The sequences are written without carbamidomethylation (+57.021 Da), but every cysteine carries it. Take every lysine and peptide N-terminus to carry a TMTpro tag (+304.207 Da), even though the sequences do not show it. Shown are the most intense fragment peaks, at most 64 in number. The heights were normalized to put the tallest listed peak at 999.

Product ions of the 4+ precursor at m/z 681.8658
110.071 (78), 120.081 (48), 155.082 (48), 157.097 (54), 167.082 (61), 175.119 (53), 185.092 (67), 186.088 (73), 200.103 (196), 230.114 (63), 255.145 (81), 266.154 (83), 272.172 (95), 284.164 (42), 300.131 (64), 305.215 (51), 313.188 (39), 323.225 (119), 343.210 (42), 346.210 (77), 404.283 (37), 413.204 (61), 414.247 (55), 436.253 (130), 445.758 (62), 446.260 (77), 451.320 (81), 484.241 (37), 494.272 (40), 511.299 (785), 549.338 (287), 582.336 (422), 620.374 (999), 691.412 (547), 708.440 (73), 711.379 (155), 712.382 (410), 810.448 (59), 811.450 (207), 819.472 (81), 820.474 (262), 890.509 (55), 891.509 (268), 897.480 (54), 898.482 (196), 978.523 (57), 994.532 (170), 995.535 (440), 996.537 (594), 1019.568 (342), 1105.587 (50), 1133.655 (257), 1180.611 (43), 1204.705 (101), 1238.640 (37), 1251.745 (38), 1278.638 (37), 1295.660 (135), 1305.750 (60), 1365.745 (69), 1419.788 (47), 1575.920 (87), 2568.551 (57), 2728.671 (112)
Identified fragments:
ion	m/z
y1	175.119
y2	272.172
y3	343.210
y4	414.247
y5	511.299
y6	582.336
y7	711.379
y8	810.448
y9	897.480
y10	994.532
b1	436.253
b2	549.338
b3	620.374
b4	691.412
b5	819.472
b6	890.509
y2-NH3	255.145
y5-NH3	494.272
internal PS-CO	157.097
internal PS-H2O	167.082
internal PS	185.092
internal QG	186.088
internal AQ	200.103
internal TQ	230.114
internal QGGG	300.131
internal AQL	313.188
internal PSVE	413.204
internal PSVEA	484.241
intact tag	305.215
Candidate sequences:
- MLAAQAQLATQGGGQPSVEAPAAPR, probability 0.99
Chemical formula: C110[13C]7H195N33[15N]2O37S; Monoisotopic mass: 2723.4349 Da; Bonds covered: 16 of 24; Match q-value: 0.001; Source protein: Mitochondrial glutamate carrier 1 (Slc25a22, A0A0G2K5L2); Protein's organism: Rattus norvegicus; Residues whose order the peaks leave open: Q7-Q15

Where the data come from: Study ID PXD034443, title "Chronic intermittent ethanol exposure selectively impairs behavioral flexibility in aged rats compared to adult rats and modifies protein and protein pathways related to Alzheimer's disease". The sample is from Rattus norvegicus. Conditions of this sample: material: hippocampus; time: aged (70 weeks old at start); tmt mix: ethanol gavage and water gavage rats; fraction: 7. Proteins were digested with trypsin. Spectrometer: Q Exactive HF.